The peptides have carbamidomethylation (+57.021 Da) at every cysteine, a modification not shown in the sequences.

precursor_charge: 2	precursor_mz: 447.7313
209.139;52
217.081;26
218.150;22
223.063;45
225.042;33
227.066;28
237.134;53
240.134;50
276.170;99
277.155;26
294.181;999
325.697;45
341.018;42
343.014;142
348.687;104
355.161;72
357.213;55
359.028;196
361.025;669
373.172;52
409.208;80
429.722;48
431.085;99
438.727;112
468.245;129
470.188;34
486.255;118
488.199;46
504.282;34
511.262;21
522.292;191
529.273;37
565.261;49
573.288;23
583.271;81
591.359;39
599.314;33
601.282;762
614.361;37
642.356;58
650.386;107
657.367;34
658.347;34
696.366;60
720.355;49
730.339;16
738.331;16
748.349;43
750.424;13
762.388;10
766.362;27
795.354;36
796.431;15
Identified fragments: a2 at 217.081, b2-18 at 227.066, y2-18 at 276.170, y2-17 at 277.155, y2 at 294.181, y5^2+ at 325.697, b3-18 at 355.161, int KLD at 357.213, b3 at 373.172, y3 at 409.208, parent-18^2+ at 438.727, b4-18 at 468.245, b4 at 486.255, y4-18 at 504.282, y4 at 522.292, a5 at 573.288, b5-18 at 583.271, b5 at 601.282, y5 at 650.386, a6 at 720.355, b6-18 at 730.339, b6 at 748.349
Best candidate: (fo)-SEKLDFK
Conf.: 80%
Lower-ranked matches: S(fo)EKLDFK (5%)
Protein: Microtubule-associated protein tau (MAPT, P10636) | Protein positions: 658-664

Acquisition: Source organism: Homo sapiens. Sample conditions: material: recombinant tau protein; treatment: GSK3β in vitro phosphorylation; tau isoform: 2N4R. The digesting enzyme was trypsin. The mass spectrometer used was Orbitrap Exploris 480, with HCD as the fragmentation method.